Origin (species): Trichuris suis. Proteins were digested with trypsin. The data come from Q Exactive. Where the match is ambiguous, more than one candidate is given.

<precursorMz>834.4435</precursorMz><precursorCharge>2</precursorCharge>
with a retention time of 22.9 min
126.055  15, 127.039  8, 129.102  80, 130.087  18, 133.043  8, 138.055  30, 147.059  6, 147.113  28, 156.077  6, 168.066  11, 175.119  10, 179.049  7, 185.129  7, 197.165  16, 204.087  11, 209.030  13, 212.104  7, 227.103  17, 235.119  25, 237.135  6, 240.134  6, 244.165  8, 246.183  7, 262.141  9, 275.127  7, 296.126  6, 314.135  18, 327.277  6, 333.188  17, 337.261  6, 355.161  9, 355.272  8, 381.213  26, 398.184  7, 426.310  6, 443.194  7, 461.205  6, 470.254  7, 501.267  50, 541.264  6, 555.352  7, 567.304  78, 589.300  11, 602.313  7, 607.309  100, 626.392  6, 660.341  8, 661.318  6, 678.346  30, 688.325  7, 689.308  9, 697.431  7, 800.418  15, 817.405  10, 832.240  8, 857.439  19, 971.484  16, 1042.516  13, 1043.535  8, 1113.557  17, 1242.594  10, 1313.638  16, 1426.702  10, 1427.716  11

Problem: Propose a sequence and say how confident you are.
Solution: KIIAEAANGPTTPAADK (confidence 0.90)

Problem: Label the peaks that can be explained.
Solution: 147.113 y(1) | 262.141 y(2) | 501.267 y(5) | 602.313 y(6) | 800.418 y(8) | 857.439 y(9) | 971.484 y(10) | 1042.516 y(11) | 1113.557 y(12) | 1242.594 y(13) | 1313.638 y(14) | 355.272 b(3) | 426.310 b(4) | 555.352 b(5) | 626.392 b(6) | 697.431 b(7) | 129.102 y(1)-H2O | 130.087 y(1)-NH3 | 337.261 b(3)-H2O | 327.277 a(3) | 240.134 int(PAA) | 355.161 int(PAAD)

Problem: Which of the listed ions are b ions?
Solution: b3, b4, b5, b6 and b7.

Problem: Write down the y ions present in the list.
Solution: y1, y2, y5, y6, y8, y9, y10, y11, y12, y13 and y14.